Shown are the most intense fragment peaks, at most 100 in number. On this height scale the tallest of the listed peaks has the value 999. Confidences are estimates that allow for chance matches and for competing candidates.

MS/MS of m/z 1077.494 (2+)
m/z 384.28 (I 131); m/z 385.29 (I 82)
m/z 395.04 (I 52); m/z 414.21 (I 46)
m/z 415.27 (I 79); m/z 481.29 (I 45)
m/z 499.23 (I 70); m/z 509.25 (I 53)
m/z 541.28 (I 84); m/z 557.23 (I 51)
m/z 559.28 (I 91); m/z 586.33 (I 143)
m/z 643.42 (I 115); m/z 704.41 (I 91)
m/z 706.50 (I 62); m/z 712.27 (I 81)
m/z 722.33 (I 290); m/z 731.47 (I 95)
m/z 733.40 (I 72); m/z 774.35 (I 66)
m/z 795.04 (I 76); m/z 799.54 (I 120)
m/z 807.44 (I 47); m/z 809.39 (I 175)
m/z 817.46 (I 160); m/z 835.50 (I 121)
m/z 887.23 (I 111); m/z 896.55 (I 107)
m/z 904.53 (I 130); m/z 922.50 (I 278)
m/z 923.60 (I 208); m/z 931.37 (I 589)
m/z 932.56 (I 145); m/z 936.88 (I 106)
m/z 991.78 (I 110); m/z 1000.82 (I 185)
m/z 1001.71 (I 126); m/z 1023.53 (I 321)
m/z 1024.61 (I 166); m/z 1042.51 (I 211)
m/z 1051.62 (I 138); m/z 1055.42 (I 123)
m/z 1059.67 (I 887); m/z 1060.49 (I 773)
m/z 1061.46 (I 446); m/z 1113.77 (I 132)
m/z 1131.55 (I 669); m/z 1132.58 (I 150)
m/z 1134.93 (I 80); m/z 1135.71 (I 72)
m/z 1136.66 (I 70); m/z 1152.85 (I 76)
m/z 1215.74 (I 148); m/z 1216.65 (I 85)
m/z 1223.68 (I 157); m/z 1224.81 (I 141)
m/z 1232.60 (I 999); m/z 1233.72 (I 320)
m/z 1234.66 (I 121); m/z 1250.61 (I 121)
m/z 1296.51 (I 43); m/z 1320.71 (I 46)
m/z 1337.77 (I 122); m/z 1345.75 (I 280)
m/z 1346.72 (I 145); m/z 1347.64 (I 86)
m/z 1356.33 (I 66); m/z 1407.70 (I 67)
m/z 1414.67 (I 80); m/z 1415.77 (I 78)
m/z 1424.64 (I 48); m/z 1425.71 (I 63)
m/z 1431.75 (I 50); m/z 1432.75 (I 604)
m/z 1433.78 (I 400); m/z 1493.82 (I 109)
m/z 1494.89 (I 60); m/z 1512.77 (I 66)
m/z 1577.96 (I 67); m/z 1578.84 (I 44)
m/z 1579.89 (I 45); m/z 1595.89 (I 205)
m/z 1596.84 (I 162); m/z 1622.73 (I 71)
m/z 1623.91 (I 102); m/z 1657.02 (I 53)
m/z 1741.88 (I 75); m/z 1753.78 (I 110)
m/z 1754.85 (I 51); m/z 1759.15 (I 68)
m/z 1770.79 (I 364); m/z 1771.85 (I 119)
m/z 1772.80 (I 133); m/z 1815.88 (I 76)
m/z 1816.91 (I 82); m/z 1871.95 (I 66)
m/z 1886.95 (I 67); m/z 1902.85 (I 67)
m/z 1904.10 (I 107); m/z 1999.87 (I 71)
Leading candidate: K[Label:13C(6)15N(2)]DSGYYSLTAENSSGSDTQK[Label:13C(6)15N(2)]
Confidence: 0.99
Intensity explained: 66%; Source protein: Titin (Ttn, A2ASS6); Measured neutral mass: 2152.973 Da
Fragment ions: 1232.60 y12; 1060.49 y10; 1131.55 y11; 1432.75 y14; 931.37 y9; 1061.46 y10 M+1; 1433.78 y14 M+1; 1770.79 b17; 1023.53 b9; 1233.72 y12 M+1; 722.33 b6; 1345.75 y13; 922.50 b8; 1042.51 y10-H2O; 923.60 b8 M+1; 1595.89 y15; 809.39 b7; 1024.61 b9 M+1; 1596.84 y15 M+1; 817.46 y8; 1223.68 b11; 1132.58 y11 M+1; 932.56 y9 M+1; 1346.72 y13 M+1; 586.33 y5; 1224.81 b11 M+1; 384.28 y3; 904.53 b8-H2O; 1337.77 b12; 1771.85 b17 M+1; 643.42 y6; 1753.78 b17-NH3; 704.41 b6-H2O; 559.28 b5; 541.28 b5-H2O; 1816.91 y17 M+1; 1414.67 y14-H2O; 1815.88 y17; 1741.88 y16-NH3; 499.23 y4; 1902.85 y18; 1407.70 b13-NH3; 1871.95 b18; 1754.85 b17-NH3 M+1; 1424.64 b13; 1320.71 b12-NH3; 481.29 y4-H2O

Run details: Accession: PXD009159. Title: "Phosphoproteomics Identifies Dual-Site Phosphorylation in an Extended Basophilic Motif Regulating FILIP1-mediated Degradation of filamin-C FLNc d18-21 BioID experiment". Taxon: Mus musculus. enzyme=trypsin. Instrument used: LTQ Orbitrap Elite. Fragment tolerance: 0.5 m/z.